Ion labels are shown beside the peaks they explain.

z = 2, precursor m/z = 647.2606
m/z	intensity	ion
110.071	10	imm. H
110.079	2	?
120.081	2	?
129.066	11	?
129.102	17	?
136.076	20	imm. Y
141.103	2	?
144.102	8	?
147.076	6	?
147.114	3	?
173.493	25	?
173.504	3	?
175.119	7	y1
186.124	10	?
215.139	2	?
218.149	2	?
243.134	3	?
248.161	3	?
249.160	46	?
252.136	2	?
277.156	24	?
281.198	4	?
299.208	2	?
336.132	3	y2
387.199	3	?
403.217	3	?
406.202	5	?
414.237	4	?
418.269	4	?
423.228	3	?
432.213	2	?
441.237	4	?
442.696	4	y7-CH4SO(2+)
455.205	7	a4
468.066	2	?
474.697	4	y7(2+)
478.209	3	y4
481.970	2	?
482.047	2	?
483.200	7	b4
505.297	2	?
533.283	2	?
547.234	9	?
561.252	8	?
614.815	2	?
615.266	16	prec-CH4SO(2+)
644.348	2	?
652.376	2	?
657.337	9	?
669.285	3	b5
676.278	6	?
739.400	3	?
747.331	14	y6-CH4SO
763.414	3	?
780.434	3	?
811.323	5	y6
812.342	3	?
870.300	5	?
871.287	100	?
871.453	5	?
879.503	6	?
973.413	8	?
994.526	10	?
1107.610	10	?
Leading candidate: [Gln->pyro-Glu]-QYAHWM[Oxidation]AAC[Carboxymethyl]R
Assignment confidence: 0.90
Other possibilities: -
Chemical formula: C56H76N16O16S2; Share of listed intensity explained: 20%; Bonds covered: 6 of 9; Taxon: Homo sapiens; Measured neutral mass: 1292.507 Da; Order taken from the database: Q1-A3

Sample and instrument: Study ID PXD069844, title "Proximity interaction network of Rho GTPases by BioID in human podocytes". Biological source: Homo sapiens. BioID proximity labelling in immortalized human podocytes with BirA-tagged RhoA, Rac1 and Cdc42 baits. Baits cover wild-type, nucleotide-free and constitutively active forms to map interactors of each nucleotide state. Sample conditions: material: immortalized podocytes, streptavidin pulldown; treatment: BioID bait Rac1; genotype: wild type. Enzymatic digestion was performed using trypsin. MS/MS acquired on Orbitrap Fusion.